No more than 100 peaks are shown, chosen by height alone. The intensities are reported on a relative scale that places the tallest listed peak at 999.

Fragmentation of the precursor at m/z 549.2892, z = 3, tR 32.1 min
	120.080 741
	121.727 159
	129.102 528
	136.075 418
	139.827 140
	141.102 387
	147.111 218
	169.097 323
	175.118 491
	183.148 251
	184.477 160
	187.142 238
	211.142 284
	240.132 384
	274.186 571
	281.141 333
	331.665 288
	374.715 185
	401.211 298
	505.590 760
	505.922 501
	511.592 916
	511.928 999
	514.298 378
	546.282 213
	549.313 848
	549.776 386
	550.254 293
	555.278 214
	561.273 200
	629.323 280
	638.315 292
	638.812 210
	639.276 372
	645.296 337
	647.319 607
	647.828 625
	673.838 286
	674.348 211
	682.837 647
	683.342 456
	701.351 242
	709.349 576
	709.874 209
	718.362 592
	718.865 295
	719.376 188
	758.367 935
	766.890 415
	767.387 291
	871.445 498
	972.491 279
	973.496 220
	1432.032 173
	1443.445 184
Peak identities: 511.93 -> y14+++ isotope, 758.37 -> y6, 511.59 -> y14+++, 682.84 -> y12++, 647.32 -> y11++, 718.36 -> y13++, 709.35 -> y13-H2O++, 871.45 -> y7, 175.12 -> y1, 683.34 -> y12++ isotope, 766.89 -> y14++, 141.10 -> internal-PA-CO, 240.13 -> internal-PAA, 514.30 -> y4, 169.10 -> internal-PA, 401.21 -> y3, 718.87 -> y13++ isotope, 638.32 -> y11-H2O++, 767.39 -> y14++ isotope, 673.84 -> y12-H2O++, 211.14 -> b2, 629.32 -> y5, 972.49 -> y8, 183.15 -> a2, 973.50 -> y8 isotope, 555.28 -> y9++, 674.35 -> b7, 638.81 -> y11-H2O++ isotope, 561.27 -> internal-PAAPSH
What it could be:
  LPAAPSHTIEDLPER (confident)
Calculated mass: 1644.8471 Da
Precursor mass error: -0.8 ppm
Taxon: Caenorhabditis elegans
Measured neutral mass: 1644.846 Da
Order not fixed by the main ion series: P5-S6, P13-E14

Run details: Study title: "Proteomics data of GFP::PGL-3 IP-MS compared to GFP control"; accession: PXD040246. The material is from Caenorhabditis elegans. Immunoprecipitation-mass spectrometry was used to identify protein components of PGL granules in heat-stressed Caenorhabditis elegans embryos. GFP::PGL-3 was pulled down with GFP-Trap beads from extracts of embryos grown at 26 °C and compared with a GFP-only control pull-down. The sample: material: embryos; treatment: heat stress (26 °C); extract: GFP-Trap immunoprecipitation. The protein sample was treated with trypsin for digestion. The peptide ions were fragmented by HCD; the mass spectrometer was Orbitrap Exploris 480.